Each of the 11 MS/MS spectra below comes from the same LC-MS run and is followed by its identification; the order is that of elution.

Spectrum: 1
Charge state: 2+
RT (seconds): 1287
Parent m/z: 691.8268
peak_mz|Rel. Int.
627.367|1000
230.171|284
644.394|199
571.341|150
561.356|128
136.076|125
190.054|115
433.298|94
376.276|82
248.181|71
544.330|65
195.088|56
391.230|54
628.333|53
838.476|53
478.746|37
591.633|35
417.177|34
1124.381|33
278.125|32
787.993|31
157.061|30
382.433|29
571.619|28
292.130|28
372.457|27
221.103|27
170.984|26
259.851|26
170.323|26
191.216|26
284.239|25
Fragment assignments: {"230.171": "tag ion", "644.394": "y4-CH4SO", "561.356": "y3", "136.076": "Imm-Y", "190.054": "b1", "433.298": "y2", "376.276": "y1", "544.330": "y3-NH3", "838.476": "y6-CH4SO", "417.177": "b3-CH4SO"}
Proposed peptide: (+42.01)-M(+15.99)YQGHM(+15.99)QGK(+229.16) (confidence 99%)
Calculated mass: 1381.6321 Da | Stretches of unproven order: Y2-M6

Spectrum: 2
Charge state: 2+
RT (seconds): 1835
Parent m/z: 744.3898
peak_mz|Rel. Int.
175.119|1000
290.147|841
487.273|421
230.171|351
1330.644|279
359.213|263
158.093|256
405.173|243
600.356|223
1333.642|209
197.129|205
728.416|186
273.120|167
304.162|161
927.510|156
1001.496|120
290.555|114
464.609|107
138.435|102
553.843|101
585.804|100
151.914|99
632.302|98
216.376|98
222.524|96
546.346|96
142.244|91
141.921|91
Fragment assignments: {"175.119": "y1", "487.273": "b2", "230.171": "tag ion", "359.213": "b1", "158.093": "y1-NH3", "600.356": "b3", "728.416": "b4", "304.162": "y2", "927.510": "b6", "1001.496": "y8", "632.302": "y5"}
Proposed peptide: (+229.16)-EQLQQAQEER (confidence 99%)
Calculated mass: 1486.7579 Da | Stretches of unproven order: Q7-E8

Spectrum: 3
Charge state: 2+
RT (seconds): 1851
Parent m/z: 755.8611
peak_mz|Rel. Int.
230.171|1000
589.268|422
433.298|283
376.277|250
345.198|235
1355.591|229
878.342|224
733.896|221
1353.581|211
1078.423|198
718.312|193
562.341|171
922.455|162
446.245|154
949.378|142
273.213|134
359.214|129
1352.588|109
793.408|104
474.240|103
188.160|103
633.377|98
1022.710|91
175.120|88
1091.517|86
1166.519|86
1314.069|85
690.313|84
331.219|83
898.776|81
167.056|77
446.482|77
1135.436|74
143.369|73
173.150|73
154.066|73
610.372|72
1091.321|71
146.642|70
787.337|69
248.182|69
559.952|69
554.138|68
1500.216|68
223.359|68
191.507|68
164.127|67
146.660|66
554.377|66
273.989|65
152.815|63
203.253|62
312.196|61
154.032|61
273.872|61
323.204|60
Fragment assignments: {"230.171": "tag ion", "589.268": "b3", "433.298": "y2", "376.277": "y1", "345.198": "b1", "878.342": "b5", "1078.423": "b7", "718.312": "b4", "562.341": "y3", "922.455": "y6", "446.245": "a2", "949.378": "b6", "793.408": "y5", "474.240": "b2", "633.377": "y4", "1166.519": "y8", "690.313": "a4", "1135.436": "b8"}
Proposed peptide: (+229.16)-DEDEC(+57.02)AEGK(+229.16) (confidence 99%)
Calculated mass: 1509.7023 Da | Stretches of unproven order: none

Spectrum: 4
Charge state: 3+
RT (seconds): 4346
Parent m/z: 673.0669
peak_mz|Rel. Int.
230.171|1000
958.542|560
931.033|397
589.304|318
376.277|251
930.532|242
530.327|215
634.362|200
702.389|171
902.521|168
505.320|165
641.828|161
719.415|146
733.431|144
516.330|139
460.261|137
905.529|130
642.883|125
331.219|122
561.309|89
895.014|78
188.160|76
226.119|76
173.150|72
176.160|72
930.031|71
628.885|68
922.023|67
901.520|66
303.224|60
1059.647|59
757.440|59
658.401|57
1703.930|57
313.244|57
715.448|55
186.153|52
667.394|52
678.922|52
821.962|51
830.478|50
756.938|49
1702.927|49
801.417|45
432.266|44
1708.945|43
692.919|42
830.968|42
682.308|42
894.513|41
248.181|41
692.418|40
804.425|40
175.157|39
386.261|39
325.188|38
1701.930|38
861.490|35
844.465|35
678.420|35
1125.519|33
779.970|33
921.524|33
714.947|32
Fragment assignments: {"230.171": "tag ion", "958.542": "y6", "589.304": "b3", "376.277": "y1", "530.327": "b5++", "634.362": "y3", "702.389": "b4", "505.320": "y2", "733.431": "y4", "460.261": "b2", "642.883": "b7++", "331.219": "b1", "561.309": "a3", "226.119": "internal-PQ", "303.224": "a1", "1059.647": "b5", "757.440": "b9++ isotope", "658.401": "y7++", "715.448": "y8++ isotope", "667.394": "precursor-NH3+++", "756.938": "b9++", "432.266": "a2", "692.919": "b8++ isotope", "692.418": "b8++", "325.188": "internal-PQV", "861.490": "y5", "844.465": "y5-NH3", "714.947": "y8++"}
Proposed peptide: (+229.16)-TEELK(+229.16)PQVEEK(+229.16) (confidence 99%)
Calculated mass: 2016.1712 Da | Stretches of unproven order: none

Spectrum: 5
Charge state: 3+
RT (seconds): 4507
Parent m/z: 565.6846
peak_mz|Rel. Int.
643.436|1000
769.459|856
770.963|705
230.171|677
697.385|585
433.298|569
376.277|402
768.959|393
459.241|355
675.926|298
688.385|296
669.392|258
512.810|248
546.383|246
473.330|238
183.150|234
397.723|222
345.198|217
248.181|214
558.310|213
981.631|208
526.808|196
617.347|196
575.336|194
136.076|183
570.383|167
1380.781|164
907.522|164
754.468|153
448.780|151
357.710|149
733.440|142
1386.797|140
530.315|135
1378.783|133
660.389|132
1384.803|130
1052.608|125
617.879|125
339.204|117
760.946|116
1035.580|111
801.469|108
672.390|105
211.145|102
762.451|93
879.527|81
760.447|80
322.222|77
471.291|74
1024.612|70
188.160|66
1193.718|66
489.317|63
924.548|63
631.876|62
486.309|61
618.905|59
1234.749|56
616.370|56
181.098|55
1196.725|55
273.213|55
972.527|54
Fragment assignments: {"643.436": "y4", "230.171": "tag ion", "697.385": "b4-NH3", "433.298": "y2", "376.277": "y1", "459.241": "b2", "675.926": "y10++", "546.383": "y3", "183.150": "internal-PL-CO", "397.723": "b5-NH3++", "345.198": "b1", "558.310": "b3", "981.631": "y7", "526.808": "b7++", "575.336": "b8++", "907.522": "b6-NH3", "754.468": "y5-NH3", "357.710": "b4++", "530.315": "a3", "660.389": "b10++", "1052.608": "b7", "339.204": "internal-PLQ", "1035.580": "b7-NH3", "211.145": "internal-PL", "322.222": "y4++", "1024.612": "a7", "924.548": "b6", "631.876": "b9++", "618.905": "y9++"}
Proposed peptide: (+229.16)-DNVRPLQPLGK(+229.16) (confidence 99%)
Calculated mass: 1694.0245 Da | Stretches of unproven order: P5-L6

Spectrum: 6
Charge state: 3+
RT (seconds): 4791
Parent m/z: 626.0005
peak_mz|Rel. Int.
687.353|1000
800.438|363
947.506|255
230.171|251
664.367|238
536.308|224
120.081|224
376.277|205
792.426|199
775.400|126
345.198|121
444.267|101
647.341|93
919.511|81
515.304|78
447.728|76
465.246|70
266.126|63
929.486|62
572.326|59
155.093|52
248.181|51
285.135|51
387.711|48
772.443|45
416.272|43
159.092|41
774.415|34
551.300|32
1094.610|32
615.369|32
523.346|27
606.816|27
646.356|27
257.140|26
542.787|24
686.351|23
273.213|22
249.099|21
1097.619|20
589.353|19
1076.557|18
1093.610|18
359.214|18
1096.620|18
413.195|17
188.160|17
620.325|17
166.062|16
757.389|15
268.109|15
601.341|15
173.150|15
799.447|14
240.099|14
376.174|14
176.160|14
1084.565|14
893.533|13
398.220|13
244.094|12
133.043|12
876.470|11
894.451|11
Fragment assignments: {"687.353": "b5", "800.438": "b6", "947.506": "b7", "230.171": "tag ion", "664.367": "y3", "536.308": "y2", "120.081": "Imm-F", "376.277": "y1", "792.426": "y4", "775.400": "y4-NH3", "345.198": "b1", "444.267": "b2", "647.341": "y3-NH3", "919.511": "a7", "515.304": "b3", "465.246": "y5++", "266.126": "internal-HQ", "929.486": "y5", "572.326": "b4", "285.135": "internal-FH", "772.443": "a6", "416.272": "a2", "774.415": "y4-H2O", "606.816": "b9++", "646.356": "y3-H2O", "257.140": "internal-FH-CO", "542.787": "b8++", "1076.557": "y6", "413.195": "internal-FHQ", "620.325": "precursor-NH3+++", "757.389": "y11-H2O++", "1084.565": "b8", "398.220": "internal-IFH", "244.094": "internal-AGD", "133.043": "Imm-C(cam)"}
Proposed peptide: (+229.16)-DVAGDIFHQQC(+57.02)K(+229.16) (confidence 99%)
Calculated mass: 1874.9715 Da | Stretches of unproven order: none

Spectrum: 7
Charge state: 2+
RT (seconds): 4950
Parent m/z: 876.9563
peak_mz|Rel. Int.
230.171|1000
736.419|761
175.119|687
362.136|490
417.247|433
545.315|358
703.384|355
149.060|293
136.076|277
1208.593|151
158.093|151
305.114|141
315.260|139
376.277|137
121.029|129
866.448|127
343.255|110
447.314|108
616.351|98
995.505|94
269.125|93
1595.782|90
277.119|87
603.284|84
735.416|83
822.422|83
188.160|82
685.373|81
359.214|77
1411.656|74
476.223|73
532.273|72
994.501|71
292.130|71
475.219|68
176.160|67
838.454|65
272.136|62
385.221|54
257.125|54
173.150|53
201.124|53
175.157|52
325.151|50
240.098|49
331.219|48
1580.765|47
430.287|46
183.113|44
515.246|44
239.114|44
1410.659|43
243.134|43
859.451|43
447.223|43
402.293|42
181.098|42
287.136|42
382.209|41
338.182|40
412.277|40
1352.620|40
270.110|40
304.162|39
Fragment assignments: {"230.171": "tag ion", "175.119": "y1", "417.247": "y3", "545.315": "b3", "703.384": "b5", "136.076": "Imm-Y", "1208.593": "y10", "158.093": "y1-NH3", "315.260": "a1", "866.448": "b6", "343.255": "b1", "616.351": "b4", "685.373": "b5-H2O", "1411.656": "y12 isotope", "532.273": "y4", "994.501": "b7", "838.454": "a6", "430.287": "b2", "515.246": "y4-NH3", "1410.659": "y12", "402.293": "a2", "287.136": "y2-NH3", "412.277": "b2-H2O", "304.162": "y2"}
Proposed peptide: (+229.16)-LSDASYQQVDLER (confidence 99%)
Calculated mass: 1751.8893 Da | Stretches of unproven order: Q8-V9

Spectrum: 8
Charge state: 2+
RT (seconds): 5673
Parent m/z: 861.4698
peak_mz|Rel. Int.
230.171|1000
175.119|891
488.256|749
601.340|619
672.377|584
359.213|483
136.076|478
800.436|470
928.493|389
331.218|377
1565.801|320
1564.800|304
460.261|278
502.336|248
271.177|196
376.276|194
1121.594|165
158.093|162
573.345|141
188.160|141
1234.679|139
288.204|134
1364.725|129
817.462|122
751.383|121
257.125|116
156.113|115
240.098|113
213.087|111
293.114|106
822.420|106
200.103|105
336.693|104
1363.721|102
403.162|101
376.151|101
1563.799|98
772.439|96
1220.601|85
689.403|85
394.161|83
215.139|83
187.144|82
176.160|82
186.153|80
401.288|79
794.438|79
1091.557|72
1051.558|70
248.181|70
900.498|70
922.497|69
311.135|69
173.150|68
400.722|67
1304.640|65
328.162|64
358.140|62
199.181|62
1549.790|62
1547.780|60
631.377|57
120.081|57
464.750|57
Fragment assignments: {"230.171": "tag ion", "175.119": "y1", "488.256": "b2", "601.340": "b3", "672.377": "b4", "359.213": "b1", "136.076": "Imm-Y", "800.436": "b5", "928.493": "b6", "331.218": "a1", "460.261": "a2", "502.336": "y4", "271.177": "y2-NH3", "1121.594": "y9", "158.093": "y1-NH3", "573.345": "a3", "1234.679": "y10", "288.204": "y2", "1364.725": "y11 isotope", "257.125": "internal-QQ", "293.114": "internal-YE", "200.103": "internal-AQ", "1363.721": "y11", "376.151": "internal-YET-H2O", "772.439": "a5", "1220.601": "b8", "394.161": "internal-YET", "215.139": "internal-TI", "187.144": "internal-TI-CO", "401.288": "y3", "794.438": "y6", "1091.557": "b7", "900.498": "a6", "922.497": "y7", "328.162": "internal-AQQ", "631.377": "y5"}
Proposed peptide: (+229.16)-EELAQQYETILR (confidence 99%)
Calculated mass: 1720.9199 Da | Stretches of unproven order: none

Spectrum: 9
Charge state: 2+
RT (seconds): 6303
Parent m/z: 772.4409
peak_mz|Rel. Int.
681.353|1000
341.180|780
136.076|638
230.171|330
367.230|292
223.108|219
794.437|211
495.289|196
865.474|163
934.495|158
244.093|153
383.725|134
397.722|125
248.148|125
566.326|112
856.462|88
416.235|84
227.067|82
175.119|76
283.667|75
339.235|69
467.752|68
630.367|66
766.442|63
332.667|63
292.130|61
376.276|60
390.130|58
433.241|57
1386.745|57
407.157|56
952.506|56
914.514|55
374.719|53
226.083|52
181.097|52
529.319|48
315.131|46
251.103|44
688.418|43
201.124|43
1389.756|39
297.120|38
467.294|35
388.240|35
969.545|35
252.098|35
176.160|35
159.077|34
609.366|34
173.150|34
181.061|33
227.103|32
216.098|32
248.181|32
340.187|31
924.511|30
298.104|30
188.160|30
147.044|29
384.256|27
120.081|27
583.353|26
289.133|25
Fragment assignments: {"230.171": "tag ion", "856.462": "b6", "416.235": "b2", "175.119": "y1", "630.367": "b4", "914.514": "y8", "529.319": "b3", "688.418": "y6", "388.240": "a2", "969.545": "b7", "289.133": "y2-NH3"}
Proposed peptide: (+229.16)-GEITPELLGVMR (confidence 90%)
Calculated mass: 1542.8643 Da | Stretches of unproven order: G1-E2, P5-E6, L8-M11

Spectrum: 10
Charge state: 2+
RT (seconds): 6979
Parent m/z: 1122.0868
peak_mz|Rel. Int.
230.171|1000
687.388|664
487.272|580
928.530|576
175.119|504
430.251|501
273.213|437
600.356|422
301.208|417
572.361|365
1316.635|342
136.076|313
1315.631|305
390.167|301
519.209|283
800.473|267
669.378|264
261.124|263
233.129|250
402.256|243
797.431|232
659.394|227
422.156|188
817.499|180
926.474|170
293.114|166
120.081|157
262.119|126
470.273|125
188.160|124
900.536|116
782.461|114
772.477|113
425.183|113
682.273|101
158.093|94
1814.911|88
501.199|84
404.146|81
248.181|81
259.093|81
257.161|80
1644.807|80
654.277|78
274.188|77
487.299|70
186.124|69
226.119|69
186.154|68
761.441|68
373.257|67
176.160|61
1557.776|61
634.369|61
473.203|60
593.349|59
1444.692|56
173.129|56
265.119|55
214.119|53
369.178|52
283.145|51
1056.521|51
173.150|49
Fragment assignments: {"230.171": "tag ion", "687.388": "b5", "487.272": "b3", "928.530": "b7", "175.119": "y1", "430.251": "b2", "273.213": "a1", "600.356": "b4", "301.208": "b1", "572.361": "a4", "1316.635": "y10 isotope", "136.076": "Imm-Y", "1315.631": "y10", "390.167": "internal-PYE", "519.209": "internal-PYEE", "800.473": "b6", "669.378": "b5-H2O", "261.124": "internal-PY", "233.129": "internal-PY-CO", "402.256": "a2", "797.431": "y6", "659.394": "a5", "422.156": "internal-YEE", "926.474": "y7", "293.114": "internal-YE", "120.081": "Imm-F", "262.119": "internal-FN", "470.273": "y4-NH3", "900.536": "a7", "782.461": "b6-H2O", "772.477": "a6", "425.183": "internal-YFN", "682.273": "internal-PYEEY", "158.093": "y1-NH3", "404.146": "internal-YEE-H2O", "259.093": "internal-EE", "257.161": "y2-NH3", "274.188": "y2", "487.299": "y4", "186.124": "internal-NV-CO", "226.119": "internal-QP", "373.257": "y3", "634.369": "y5", "265.119": "internal-YE-CO", "214.119": "internal-NV"}
Proposed peptide: (+229.16)-AEGLSLQPYEEYFNVVR (confidence 99%)
Calculated mass: 2242.1473 Da | Stretches of unproven order: P8-E10

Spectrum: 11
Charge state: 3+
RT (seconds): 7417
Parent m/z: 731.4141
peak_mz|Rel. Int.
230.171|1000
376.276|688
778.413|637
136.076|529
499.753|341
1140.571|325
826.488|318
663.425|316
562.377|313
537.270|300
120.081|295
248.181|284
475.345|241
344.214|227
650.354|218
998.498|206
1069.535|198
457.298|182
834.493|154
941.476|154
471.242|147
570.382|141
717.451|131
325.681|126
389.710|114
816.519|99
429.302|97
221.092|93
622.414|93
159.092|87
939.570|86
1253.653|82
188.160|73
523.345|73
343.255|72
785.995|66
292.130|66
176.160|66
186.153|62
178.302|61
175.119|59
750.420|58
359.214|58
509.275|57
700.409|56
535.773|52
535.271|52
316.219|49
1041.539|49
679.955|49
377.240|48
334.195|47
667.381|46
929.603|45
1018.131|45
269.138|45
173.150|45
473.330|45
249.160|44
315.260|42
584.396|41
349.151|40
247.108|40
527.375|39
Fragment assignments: {"230.171": "tag ion", "376.276": "y1", "778.413": "b4", "136.076": "Imm-Y", "1140.571": "b8", "826.488": "y5", "663.425": "y4", "562.377": "y3", "537.270": "b2", "120.081": "Imm-F", "475.345": "y2", "650.354": "b3", "998.498": "b6", "1069.535": "b7", "941.476": "b5", "221.092": "internal-YG", "939.570": "y6", "1253.653": "b9", "292.130": "internal-QY", "750.420": "a4", "509.275": "a2", "1041.539": "a7", "377.240": "b1", "349.151": "internal-QYG"}
Proposed peptide: (+229.16)-FC(+57.02)LQYGAALIYTSVK(+229.16) (confidence 99%)
Calculated mass: 2191.2117 Da | Stretches of unproven order: none
Probable co-eluting peptide: (+229.16)-NILFVIAK(+229.16)PDVFK(+229.16) (3+), giving b2 457.298, y2 523.345, b3 570.382, y3 622.414, b4 717.451, b5 816.519, y5 834.493, b6 929.603

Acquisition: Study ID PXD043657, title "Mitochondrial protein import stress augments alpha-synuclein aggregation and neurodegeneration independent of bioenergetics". Species: Mus musculus. Sample conditions: material: spinal cord, Triton X-100 insoluble fraction; extract: 0.5% Triton X-100 insoluble fraction. The digestion used trypsin. MS instrument: Orbitrap Fusion Lumos.